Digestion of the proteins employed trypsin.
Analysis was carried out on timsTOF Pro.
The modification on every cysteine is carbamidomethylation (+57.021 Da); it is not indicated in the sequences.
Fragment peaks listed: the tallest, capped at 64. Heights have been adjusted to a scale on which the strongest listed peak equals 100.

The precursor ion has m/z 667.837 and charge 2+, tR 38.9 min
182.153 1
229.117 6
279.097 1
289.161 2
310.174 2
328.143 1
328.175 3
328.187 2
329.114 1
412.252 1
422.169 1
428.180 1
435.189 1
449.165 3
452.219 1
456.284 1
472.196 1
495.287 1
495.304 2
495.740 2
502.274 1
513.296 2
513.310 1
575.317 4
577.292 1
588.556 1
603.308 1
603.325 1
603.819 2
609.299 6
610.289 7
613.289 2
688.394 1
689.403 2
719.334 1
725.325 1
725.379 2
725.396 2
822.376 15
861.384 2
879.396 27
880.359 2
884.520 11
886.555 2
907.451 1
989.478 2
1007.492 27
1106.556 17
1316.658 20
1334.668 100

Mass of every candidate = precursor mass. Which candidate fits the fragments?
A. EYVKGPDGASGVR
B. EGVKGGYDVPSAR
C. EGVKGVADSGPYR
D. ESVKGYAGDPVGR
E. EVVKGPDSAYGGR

The answer is EVVKGPDSAYGGR, option E. Number of matched b and y ions: 2 for A, 1 for B, 1 for C, 1 for D and 14 for E.

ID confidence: 0.99
Annotated peaks: {"229.12": "b2", "289.16": "y3", "310.17": "b3-H2O", "328.19": "b3", "452.22": "y4", "456.28": "b4", "495.29": "b5-H2O", "495.74": "y10-NH3²⁺", "513.30": "b5", "603.33": "y12²⁺", "610.29": "y6", "725.33": "y7", "725.38": "b7", "822.38": "y8", "861.38": "y9-H2O", "879.40": "y9", "989.48": "y10-H2O", "1007.49": "y10", "1106.56": "y11", "1334.67": "precursor"}